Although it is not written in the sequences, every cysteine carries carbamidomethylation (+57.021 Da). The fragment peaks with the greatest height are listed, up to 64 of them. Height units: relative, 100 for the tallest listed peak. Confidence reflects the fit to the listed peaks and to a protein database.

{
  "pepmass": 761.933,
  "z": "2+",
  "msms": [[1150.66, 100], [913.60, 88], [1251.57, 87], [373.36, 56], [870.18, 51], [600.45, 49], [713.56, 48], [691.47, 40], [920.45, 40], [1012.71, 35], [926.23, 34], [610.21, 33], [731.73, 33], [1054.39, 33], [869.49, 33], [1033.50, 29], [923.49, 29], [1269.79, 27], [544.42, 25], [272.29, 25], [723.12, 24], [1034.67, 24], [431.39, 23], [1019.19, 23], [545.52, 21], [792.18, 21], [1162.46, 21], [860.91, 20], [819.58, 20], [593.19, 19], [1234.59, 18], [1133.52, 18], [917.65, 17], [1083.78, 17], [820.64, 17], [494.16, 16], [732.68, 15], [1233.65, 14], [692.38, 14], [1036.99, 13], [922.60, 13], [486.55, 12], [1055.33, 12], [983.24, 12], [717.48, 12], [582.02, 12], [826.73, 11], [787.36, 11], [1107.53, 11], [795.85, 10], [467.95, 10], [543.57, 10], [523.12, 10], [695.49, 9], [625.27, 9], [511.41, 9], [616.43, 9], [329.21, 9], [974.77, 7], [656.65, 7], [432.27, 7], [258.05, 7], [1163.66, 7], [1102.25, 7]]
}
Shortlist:
1. [Delta:H(2)C(2)]-QVGEAVSILNLTPR (prob. 85%)
Modified residues: an acetaldehyde adduct on the N-terminus
Theoretical neutral mass: 1521.8515 Da
Bond coverage: 10 of 13
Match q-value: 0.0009
From protein: Large ribosomal subunit protein uL22 (rplV, P42060)
Protein's organism: Bacillus subtilis
Order not shown by the fragments: Q1-V2, G3-E4, P13-R14
Peak labels: 1150.66 -> b11+ | 913.60 -> y8+ | 1251.57 -> b12+ | 373.36 -> y3+ | 600.45 -> y5+ | 713.56 -> y6+ | 1012.71 -> y9+ | 610.21 -> b6+ | 923.49 -> b9+ | 1269.79 -> y12+ | 272.29 -> y2+ | 593.19 -> b6-NH3+ | 1083.78 -> y10+ | 494.16 -> b5-NH3+ | 1233.65 -> b12-H2O+ | 486.55 -> y4+ | 826.73 -> y7+ | 695.49 -> y6-H2O+ | 511.41 -> b5+

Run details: The analysed material came from Bacillus subtilis subsp. subtilis str. 168. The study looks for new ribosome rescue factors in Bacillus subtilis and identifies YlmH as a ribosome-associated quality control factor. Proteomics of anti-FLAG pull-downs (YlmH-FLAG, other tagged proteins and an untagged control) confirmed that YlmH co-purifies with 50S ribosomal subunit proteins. Recorded for this sample: strain: 168; material: cells; medium: LB; extract: anti-FLAG affinity pull-down, in-gel tryptic digest. Proteins were subjected to digestion with trypsin. What were the spectra measured on? Q Exactive Plus. Fragment m/z values are accurate only to about 0.5.